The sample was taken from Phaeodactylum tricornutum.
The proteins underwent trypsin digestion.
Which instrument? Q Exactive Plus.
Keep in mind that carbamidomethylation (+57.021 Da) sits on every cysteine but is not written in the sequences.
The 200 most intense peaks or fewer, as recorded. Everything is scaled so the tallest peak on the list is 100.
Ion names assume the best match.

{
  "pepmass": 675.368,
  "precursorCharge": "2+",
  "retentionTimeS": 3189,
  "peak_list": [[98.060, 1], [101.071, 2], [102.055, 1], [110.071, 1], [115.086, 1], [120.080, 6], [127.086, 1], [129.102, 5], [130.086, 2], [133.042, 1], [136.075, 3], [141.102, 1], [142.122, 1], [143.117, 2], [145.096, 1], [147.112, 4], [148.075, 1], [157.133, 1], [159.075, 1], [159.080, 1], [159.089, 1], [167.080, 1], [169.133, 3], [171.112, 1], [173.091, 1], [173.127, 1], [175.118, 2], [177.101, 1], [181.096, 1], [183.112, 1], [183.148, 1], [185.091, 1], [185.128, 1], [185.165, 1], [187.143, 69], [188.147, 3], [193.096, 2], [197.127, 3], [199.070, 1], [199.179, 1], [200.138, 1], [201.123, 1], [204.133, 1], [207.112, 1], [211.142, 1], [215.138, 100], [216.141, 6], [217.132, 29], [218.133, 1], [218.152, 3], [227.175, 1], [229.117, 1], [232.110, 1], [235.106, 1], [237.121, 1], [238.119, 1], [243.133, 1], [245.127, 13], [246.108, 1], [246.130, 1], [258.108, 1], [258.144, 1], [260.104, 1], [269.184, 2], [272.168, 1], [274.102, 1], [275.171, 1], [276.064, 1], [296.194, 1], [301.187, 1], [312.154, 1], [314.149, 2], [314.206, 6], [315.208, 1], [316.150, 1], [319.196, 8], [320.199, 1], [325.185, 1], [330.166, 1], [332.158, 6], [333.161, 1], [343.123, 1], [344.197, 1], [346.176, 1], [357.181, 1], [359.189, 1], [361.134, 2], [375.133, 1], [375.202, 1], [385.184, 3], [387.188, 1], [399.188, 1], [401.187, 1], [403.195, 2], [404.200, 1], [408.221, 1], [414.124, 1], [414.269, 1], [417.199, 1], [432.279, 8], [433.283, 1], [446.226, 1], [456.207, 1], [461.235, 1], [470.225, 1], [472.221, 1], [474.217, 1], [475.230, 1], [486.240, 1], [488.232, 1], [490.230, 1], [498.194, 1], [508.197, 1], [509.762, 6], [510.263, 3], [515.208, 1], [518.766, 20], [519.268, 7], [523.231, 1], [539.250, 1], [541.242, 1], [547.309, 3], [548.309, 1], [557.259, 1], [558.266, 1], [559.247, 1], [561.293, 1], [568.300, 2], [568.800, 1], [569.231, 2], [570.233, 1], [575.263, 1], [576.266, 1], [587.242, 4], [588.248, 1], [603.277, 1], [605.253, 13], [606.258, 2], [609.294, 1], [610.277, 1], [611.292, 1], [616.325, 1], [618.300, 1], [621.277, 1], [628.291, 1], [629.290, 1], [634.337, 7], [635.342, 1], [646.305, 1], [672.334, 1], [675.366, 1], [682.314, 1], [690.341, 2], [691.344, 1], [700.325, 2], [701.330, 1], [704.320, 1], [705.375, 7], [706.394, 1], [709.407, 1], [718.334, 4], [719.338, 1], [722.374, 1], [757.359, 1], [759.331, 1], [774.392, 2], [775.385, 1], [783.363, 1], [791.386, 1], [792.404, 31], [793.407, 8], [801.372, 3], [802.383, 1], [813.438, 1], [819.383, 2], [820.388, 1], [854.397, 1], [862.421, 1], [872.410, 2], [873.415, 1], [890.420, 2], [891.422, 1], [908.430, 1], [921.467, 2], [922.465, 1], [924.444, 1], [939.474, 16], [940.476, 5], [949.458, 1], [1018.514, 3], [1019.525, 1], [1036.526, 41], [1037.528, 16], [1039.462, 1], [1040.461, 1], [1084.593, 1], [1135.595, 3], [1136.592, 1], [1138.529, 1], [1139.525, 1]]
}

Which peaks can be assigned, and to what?
y1 (147.112), y2 (218.152), y3 (319.196), y4 (432.279), y5 (547.309), y6 (634.337), y7 (705.375), y8 (792.404), y9 (939.474), y10 (1036.526), y10 2+ (518.766), y11 (1135.595), y11 2+ (568.300), b2 (215.138), b3 (314.206), y1-H2O (129.102), y1-NH3 (130.086), y2-H2O (200.138), y2-NH3 (201.123), y3-H2O (301.187), y4-H2O (414.269), y6-H2O (616.325), y8-H2O (774.392), y8-NH3 (775.385), y9-H2O (921.467), y9-H2O 2+ (461.235), y10-H2O (1018.514), y10-H2O 2+ (509.762), b2-H2O (197.127), b3-H2O (296.194), a2 (187.143), p 2+ (675.366), int. TA-CO (145.096), int. SA (159.075), int. TA (173.091), int. FS-CO (207.112), int. PF-CO (217.132), int. DI (229.117), int. FS (235.106), int. PF (245.127), int. SAS (246.108), int. ASD (274.102), int. DIT-H2O (312.154), int. PFS-H2O (314.149), int. SDI (316.150), int. DIT (330.166), int. PFS (332.158), int. VPF (344.197), int. SASD (361.134), int. ASDI (387.188), int. PFSA (403.195), int. SDIT (417.199), int. PFSAS (490.230), int. PFSASD (605.253), imm F (120.080), a2 isotope (188.147), b2 isotope (216.141), int. PF-CO isotope (218.133), int. PF isotope (246.130), b3 isotope (315.208), y3 isotope (320.199), int. PFS isotope (333.161), int. PFSA isotope (404.200), y4 isotope (433.283), y10-H2O 2+ isotope (510.263), y10 2+ isotope (519.268), y5 isotope (548.309), y11 2+ isotope (568.800), int. PFSASD isotope (606.258), y6 isotope (635.342), y8 isotope (793.407), y9-H2O isotope (922.465), y9 isotope (940.476), y10-H2O isotope (1019.525), y10 isotope (1037.528), y11 isotope (1136.592)

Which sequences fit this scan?
  TLVPFSASDITAK, very strong, 99%

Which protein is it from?
ATP synthase gamma chain, chloroplastic (ATPC, Q41075), residues 243 to 255.